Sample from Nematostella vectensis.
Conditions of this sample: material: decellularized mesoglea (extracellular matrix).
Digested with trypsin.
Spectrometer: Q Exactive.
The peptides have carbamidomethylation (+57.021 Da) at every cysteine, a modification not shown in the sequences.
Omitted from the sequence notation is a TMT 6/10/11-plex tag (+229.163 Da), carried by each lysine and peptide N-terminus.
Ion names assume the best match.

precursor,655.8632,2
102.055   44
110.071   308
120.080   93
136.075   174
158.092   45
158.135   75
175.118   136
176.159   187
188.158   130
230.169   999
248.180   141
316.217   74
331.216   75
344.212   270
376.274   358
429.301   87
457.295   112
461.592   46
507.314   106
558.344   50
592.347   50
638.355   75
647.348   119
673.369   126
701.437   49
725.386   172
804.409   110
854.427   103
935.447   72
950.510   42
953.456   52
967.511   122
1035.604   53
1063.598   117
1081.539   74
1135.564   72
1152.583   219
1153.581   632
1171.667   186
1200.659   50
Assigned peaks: y1 +K 376.274 | y2 +M 507.314 | y3 +M 638.355 | y4 +S 725.386 | y5 +E 854.427 | y6 +L 967.511 | b1 +N 344.212 | b2 +L 457.295 | b4 +ES 673.369 | b5 +M 804.409 | b6 +M 935.447 | a1 316.217 | a2 429.301 | a3 558.344 | precursor-NH3 2+ 647.348 | immonium E 102.055 | whole tag 230.169
Peptide: NLESMMK
Conf.: 0.99
Other contenders: -
Precursor error: -1.6 ppm
Bond coverage: 6 of 6
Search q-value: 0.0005
Protein: Oligomycin sensitivity conferral protein (NEMVEDRAFT_v1g94346, A7RV43)
Location: 63-69
Species: Nematostella vectensis
Neutral mass: 1309.712 Da